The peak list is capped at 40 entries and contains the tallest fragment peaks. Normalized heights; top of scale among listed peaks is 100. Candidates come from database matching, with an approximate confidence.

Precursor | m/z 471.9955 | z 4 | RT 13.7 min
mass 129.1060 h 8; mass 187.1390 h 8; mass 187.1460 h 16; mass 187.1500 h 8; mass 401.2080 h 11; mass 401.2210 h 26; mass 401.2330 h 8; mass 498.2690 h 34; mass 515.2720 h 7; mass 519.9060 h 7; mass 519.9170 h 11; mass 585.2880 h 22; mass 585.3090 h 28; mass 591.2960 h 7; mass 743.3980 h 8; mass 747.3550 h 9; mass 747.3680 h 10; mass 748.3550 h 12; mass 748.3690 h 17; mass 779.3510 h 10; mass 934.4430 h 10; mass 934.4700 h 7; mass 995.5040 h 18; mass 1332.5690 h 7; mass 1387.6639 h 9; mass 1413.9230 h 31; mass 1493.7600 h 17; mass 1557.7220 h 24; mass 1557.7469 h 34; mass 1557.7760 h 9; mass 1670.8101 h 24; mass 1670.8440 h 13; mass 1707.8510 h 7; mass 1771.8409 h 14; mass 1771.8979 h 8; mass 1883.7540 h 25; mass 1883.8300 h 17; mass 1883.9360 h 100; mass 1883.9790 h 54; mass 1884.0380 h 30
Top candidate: ITIPKNM[Oxidation]HWYSPPER
Confidence: 99%
Modified residues: oxidation on M7; Theoretical neutral mass: 1883.9352 Da; Error: +9.4 ppm; Matched intensity: 31%; Bond coverage: 9 of 14; Protein: Claudin domain-containing protein 1 (CLDND1, Q9NY35); Neutral mass: 1883.953 Da; Order taken from the database: P4-K5, N6-H8, P13-R15
Assigned peaks: y4 at 498.27 | y5 at 585.31 | y13 at 1670.81 | y12 at 1557.72 | y6 at 748.37 | a2 at 187.15 | y14 at 1771.84 | y3 at 401.21 | y12(3+) at 519.92 | y7 at 934.44 | b11 at 1387.66 | y10 at 1332.57 | y14(3+) at 591.30 | b8-NH3 at 934.47 | y14-CH4SO at 1707.85

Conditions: The sample comes from Homo sapiens. Conditions of this sample: run type: fraction series; strain: IHW09084; material: HLA-homozygous B lymphoblastoid cells; medium: RPMI with 15% fetal bovine serum and sodium pyruvate; extract: HLA-DQ-bound peptides (SPVL3 antibody affinity eluate); fraction: RP-HPLC fraction 21. The workflow contained no protease digestion step. Analysis was carried out on TripleTOF 5600.